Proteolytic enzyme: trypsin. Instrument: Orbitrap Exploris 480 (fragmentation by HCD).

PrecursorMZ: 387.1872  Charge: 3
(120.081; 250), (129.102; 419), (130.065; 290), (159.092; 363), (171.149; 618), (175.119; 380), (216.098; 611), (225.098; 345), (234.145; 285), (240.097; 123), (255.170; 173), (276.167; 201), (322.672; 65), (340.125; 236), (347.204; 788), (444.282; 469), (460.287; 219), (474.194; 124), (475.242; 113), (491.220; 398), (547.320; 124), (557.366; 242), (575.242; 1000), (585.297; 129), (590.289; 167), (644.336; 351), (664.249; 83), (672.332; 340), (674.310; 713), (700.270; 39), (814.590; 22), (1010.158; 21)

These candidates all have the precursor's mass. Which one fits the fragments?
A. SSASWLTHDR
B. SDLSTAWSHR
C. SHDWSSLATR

Option: C; peptide: SHDWSSLATR.

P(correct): 0.99
What each peak is:
159.092,imm(W)
175.119,y1
225.098,b2
276.167,y2
340.125,b3
347.204,y3
460.287,y4
547.320,y5
700.270,b6